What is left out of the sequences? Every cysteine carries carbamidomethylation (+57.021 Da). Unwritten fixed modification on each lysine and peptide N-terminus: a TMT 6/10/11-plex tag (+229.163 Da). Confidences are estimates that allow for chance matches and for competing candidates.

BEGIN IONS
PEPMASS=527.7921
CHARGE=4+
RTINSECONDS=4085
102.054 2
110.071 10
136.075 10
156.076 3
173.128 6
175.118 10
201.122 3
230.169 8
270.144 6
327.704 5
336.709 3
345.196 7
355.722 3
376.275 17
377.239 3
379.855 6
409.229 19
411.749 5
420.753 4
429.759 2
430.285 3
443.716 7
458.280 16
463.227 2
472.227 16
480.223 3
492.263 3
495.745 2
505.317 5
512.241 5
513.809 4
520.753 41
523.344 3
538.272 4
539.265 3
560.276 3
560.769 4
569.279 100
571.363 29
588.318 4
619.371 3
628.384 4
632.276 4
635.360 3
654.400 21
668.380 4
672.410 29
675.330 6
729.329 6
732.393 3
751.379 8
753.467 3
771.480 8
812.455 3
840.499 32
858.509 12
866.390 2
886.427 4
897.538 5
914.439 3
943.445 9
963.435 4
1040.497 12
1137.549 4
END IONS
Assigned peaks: 175.118 (y1), 409.229 (y3), 538.272 (y4), 675.330 (y5), 886.427 (y7), 443.716 (y7(2+)), 943.445 (y8), 472.227 (y8(2+)), 1040.497 (y9), 520.753 (y9(2+)), 1137.549 (y10), 569.279 (y10(2+)), 379.855 (y10(3+)), 345.196 (b1), 458.280 (b2), 571.363 (b3), 672.410 (b4), 771.480 (b5), 858.509 (b6), 512.241 (y9-NH3(2+)), 560.276 (y10-H2O(2+)), 560.769 (y10-NH3(2+)), 654.400 (b4-H2O), 753.467 (b5-H2O), 840.499 (b6-H2O), 430.285 (a2), 173.128 (int. TV-CO), 201.122 (int. TV), 463.227 (int. PPGPN), 632.276 (int. PGPNHE), 102.054 (immonium E), 110.071 (immonium H), 230.169 (intact tag)
Rank 1: DLLTVSIPPGPNHEPHR [99%]
Calculated monoisotopic mass: 2107.1377 Da
Explained intensity: 77%
Cleavages seen: 14 of 16
Precursor neutral mass: 2107.139 Da
Order not shown by the fragments: P11-N12, P15-H16

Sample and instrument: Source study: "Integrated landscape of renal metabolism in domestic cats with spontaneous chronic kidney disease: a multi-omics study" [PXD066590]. The sample originates from Felis catus. The sample: material: kidney cortex. Digestion was done with trypsin. The spectra were recorded on Orbitrap Fusion Lumos.